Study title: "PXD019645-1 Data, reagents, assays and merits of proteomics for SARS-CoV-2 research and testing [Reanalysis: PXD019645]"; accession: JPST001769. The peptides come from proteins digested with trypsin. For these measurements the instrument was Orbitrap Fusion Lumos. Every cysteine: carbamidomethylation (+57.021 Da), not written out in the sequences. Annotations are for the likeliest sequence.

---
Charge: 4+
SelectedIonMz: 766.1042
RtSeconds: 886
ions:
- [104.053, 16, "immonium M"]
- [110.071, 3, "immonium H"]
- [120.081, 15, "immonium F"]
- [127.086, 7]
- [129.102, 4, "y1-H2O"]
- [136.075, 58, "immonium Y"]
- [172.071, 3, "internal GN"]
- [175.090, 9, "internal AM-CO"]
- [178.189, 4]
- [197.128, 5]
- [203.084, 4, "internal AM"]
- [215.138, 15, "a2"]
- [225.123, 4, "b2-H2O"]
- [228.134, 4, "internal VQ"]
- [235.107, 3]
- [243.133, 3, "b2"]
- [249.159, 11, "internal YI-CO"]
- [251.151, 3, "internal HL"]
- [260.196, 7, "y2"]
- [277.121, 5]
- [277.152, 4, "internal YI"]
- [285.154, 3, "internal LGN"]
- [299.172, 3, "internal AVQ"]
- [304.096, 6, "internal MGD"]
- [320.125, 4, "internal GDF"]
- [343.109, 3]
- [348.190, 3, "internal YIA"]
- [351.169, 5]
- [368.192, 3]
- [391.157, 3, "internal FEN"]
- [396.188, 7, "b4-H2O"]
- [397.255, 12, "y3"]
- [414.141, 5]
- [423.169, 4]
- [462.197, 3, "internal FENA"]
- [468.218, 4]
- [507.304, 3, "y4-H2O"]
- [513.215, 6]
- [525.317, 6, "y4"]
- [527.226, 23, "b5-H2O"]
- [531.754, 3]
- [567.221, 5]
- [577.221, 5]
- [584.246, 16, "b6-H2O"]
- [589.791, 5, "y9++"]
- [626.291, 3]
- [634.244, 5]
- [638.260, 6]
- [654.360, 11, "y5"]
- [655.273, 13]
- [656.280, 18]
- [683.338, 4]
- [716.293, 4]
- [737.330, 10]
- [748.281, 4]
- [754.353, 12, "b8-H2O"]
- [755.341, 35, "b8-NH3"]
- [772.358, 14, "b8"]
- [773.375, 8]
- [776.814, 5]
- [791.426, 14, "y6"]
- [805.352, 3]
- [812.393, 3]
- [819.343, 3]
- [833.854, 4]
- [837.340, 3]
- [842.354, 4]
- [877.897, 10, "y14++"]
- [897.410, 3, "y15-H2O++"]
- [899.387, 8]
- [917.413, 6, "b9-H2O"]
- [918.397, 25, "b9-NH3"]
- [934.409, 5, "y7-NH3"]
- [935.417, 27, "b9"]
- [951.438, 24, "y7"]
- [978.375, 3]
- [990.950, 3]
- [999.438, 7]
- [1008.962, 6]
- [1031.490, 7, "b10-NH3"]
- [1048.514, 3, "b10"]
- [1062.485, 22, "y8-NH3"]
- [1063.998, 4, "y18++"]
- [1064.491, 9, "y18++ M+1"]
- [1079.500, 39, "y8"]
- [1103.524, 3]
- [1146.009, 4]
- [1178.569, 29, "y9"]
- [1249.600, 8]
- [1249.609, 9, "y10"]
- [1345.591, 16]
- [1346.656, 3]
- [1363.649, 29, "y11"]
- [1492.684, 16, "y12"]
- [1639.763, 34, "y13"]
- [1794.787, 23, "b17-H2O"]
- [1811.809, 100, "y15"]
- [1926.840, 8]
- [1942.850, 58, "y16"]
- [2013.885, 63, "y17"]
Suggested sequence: ELGNMGAVYIAMGDFENAVQCHEQHLK
Match confidence: very strong, 99%
Modified residues: only the fixed ones | Calculated mass: 3060.3892 Da | Explained intensity: 79% | Neutral mass: 3060.388 Da | Order not shown by the fragments: E1-L2, G3-V8, L26-K27